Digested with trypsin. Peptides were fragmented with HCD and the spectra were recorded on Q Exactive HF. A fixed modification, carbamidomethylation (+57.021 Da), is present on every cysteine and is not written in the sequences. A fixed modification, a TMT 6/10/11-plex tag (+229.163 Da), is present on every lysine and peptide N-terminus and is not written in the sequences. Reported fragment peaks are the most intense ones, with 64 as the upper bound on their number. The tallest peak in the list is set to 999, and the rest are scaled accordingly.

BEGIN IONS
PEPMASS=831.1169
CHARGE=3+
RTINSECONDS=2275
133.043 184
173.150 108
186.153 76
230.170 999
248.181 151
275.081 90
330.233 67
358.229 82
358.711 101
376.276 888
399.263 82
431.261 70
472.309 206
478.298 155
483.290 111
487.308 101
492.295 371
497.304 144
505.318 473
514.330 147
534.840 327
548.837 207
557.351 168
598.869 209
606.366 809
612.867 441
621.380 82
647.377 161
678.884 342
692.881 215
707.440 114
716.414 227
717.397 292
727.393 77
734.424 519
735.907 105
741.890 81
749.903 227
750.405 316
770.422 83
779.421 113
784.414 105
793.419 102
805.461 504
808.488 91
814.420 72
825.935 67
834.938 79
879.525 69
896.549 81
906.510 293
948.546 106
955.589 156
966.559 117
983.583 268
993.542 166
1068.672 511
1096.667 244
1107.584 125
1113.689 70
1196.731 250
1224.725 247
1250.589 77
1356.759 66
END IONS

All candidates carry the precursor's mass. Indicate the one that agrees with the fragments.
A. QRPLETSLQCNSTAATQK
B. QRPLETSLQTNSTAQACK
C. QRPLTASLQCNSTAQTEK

C, QRPLTASLQCNSTAQTEK. A count of matched b and y ions gives 3 for A, 3 for B and 20 for C.

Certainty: 99%
Peak annotations: immonium C(cam) (133.043) | cleaved tag (230.170) | int. CN (275.081) | a1 (330.233) | b1 (358.229) | y4-H2O^2+ (358.711) | y1 (376.276) | b7-H2O^2+ (483.290) | y2-H2O (487.308) | b7^2+ (492.295) | b2-NH3 (497.304) | y2 (505.318) | b2 (514.330) | b8^2+ (548.837) | y3 (606.366) | b9^2+ (612.867) | b10^2+ (692.881) | b4-NH3 (707.440) | y4-H2O (716.414) | y4-NH3 (717.397) | y4 (734.424) | b11^2+ (749.903) | b11^2+ 13C (750.405) | b12-H2O^2+ (784.414) | b12^2+ (793.419) | y5 (805.461) | b5-NH3 (808.488) | b13-H2O^2+ (834.938) | b6-NH3 (879.525) | b6 (896.549) | y6 (906.510) | a7 (955.589) | b7-NH3 (966.559) | b7 (983.583) | y7 (993.542) | a8 (1068.672) | b8 (1096.667) | y8 (1107.584) | a9 (1196.731) | b9 (1224.725) | y9-NH3 (1250.589)